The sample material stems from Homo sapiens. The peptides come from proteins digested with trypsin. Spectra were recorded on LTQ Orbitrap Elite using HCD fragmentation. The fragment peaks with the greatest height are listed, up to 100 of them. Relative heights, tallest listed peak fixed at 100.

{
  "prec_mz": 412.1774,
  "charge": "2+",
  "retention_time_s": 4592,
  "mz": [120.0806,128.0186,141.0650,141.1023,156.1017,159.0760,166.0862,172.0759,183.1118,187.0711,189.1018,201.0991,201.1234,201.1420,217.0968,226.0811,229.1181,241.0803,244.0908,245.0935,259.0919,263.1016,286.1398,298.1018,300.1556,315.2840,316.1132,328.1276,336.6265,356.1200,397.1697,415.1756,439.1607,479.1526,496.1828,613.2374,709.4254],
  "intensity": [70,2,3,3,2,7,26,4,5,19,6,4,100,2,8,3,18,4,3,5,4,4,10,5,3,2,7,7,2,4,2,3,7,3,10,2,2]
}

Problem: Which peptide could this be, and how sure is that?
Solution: DLGEENF - 0.85

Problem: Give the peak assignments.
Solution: 120.0806 immonium F, 159.0760 GE-CO internal, 166.0862 y1, 187.0711 GE internal, 201.1234 a2, 226.0811 EN-H2O internal, 229.1181 b2, 241.0803 EE-H2O internal, 244.0908 EN internal, 259.0919 EE internal, 263.1016 y2-NH3, 286.1398 b3, 298.1018 GEE-H2O internal, 300.1556 LGE internal, 316.1132 GEE internal, 397.1697 b4-H2O, 415.1756 b4

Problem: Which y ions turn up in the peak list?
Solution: y1.

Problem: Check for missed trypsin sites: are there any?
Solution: Zero.